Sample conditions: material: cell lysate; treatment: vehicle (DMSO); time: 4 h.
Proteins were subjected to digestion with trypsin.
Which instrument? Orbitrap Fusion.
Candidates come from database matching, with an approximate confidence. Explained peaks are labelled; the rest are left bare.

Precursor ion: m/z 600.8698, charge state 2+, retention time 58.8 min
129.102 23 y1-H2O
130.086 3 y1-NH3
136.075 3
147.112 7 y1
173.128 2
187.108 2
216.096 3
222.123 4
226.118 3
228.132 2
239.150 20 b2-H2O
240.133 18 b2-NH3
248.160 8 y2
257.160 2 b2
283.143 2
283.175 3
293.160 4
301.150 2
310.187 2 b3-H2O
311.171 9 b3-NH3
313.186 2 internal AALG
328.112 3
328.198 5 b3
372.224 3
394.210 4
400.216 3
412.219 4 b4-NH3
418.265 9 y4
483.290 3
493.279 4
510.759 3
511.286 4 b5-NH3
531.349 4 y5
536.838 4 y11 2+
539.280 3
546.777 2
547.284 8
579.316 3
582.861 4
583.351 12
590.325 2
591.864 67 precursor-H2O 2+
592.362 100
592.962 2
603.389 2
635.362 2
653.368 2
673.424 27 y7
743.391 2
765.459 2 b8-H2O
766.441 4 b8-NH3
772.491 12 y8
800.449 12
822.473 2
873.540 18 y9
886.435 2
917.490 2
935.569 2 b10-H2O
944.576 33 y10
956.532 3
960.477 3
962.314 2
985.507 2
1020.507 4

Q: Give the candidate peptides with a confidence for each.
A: QKATVAALGLTK 99%

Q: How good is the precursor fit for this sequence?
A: The error is +1.1 ppm relative to the theoretical m/z of 600.8692.